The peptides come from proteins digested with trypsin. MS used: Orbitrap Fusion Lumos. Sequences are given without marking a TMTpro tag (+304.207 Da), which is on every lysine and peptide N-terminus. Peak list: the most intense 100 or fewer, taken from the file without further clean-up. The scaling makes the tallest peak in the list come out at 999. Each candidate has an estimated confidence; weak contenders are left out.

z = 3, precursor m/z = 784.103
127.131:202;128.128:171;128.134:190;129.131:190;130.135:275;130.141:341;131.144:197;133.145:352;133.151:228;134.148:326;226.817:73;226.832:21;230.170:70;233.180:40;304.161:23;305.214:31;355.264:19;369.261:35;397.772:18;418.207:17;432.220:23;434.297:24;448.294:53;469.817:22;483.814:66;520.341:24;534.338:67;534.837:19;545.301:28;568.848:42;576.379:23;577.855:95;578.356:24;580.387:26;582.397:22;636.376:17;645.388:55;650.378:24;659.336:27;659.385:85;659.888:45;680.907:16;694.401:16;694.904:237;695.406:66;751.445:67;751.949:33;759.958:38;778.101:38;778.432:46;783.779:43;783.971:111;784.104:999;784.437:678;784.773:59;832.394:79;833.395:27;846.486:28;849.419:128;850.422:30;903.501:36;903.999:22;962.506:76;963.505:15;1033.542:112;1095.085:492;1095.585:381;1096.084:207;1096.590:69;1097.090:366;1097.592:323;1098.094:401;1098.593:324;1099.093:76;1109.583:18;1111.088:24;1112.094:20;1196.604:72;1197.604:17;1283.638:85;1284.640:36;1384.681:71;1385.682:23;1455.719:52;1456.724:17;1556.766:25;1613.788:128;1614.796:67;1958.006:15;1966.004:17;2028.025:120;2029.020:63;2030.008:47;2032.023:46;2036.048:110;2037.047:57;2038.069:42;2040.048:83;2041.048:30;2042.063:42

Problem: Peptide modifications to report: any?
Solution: Yes, record oxidation to kynurenine on W10.

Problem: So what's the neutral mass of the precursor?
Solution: Evaluating 3 × (m/z − 1.00728) gives 2349.287 Da.

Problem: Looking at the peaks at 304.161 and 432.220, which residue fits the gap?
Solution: The gap equals 128.059 and corresponds to glutamine (Q), which has a residue mass of 128.059.

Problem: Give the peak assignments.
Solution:
304.16  y2
432.22  y3
545.30  y4
849.42  y6
962.51  y7
1033.54  y8
1196.60  y9
1283.64  y10
1384.68  y11
1455.72  y12
1556.77  y13
1613.79  y14
369.26  b1^2
397.77  b2^2
448.29  b3^2
483.81  b4^2
534.34  b5^2
577.86  b6^2
659.39  b7^2
694.90  b8^2
751.45  b9^2
846.49  b10^2
903.50  b11^2
832.39  y6-NH3
568.85  b6-H2O^2
650.38  b7-H2O^2
778.10  precursor-H2O^3
784.10  precursor^3
418.21  int. IW(+3.99)N
305.21  intact tag
127.13  reporter
128.13  reporter
128.13  reporter
129.13  reporter
130.14  reporter
130.14  reporter
131.14  reporter
133.15  reporter
133.15  reporter
134.15  reporter
534.84  b5^2 M+1
578.36  b6^2 M+1
659.89  b7^2 M+1
695.41  b8^2 M+1
751.95  b9^2 M+1
778.43  precursor-H2O^3 M+1
784.44  precursor^3 M+1
784.77  precursor^3 M+2
833.40  y6-NH3 M+1
850.42  y6 M+1
904.00  b11^2 M+1
963.51  y7 M+1
1197.60  y9 M+1
1284.64  y10 M+1
1385.68  y11 M+1
1456.72  y12 M+1
1614.80  y14 M+1

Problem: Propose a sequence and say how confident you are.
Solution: KGTATSYAIW(+3.99)NLQER, 0.90